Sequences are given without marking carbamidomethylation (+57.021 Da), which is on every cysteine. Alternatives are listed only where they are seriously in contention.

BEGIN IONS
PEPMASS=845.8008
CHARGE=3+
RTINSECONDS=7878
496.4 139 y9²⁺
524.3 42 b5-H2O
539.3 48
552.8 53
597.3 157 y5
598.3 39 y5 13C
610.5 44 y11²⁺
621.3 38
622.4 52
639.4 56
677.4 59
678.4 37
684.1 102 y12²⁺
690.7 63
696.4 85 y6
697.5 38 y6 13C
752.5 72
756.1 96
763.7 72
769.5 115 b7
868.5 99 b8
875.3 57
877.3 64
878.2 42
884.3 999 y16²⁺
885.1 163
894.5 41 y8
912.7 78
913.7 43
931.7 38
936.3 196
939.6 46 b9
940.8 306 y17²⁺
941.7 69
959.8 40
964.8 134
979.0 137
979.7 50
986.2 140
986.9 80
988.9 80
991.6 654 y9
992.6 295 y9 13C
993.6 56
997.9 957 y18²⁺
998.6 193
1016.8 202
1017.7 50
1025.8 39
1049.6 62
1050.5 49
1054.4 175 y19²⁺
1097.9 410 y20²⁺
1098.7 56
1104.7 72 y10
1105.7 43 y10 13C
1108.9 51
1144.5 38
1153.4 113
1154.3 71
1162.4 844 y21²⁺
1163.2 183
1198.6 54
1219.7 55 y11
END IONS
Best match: LVESLNLVAETFDIPVVVSTHPR
Reliability: confident, 99%
Modified residues: none; Matched intensity: 64%; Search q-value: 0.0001; Protein: Capsular polysaccharide synthesis enzyme Cap5G (capG, Q6MME0); Position in protein: 219-241; Species: Bdellovibrio bacteriovorus; Measured neutral mass: 2534.381 Da; Order taken from the database: L1-V2, E10-T11, S19-R23

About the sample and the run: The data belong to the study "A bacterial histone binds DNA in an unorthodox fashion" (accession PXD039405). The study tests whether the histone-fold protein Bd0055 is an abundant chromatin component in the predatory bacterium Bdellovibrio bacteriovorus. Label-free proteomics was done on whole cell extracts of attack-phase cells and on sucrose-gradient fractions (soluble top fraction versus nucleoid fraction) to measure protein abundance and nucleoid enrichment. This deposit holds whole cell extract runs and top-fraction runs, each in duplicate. Conditions of this sample: organism: Bdellovibrio bacteriovorus; material: cells; extract: sucrose gradient top fraction (soluble cytosolic proteins); method: LTQ Orbitrap Velos, CID, 120 min stepped gradient. Enzyme: trypsin. The fragments were produced by CID. Expect fragment mass errors of up to 0.5 m/z.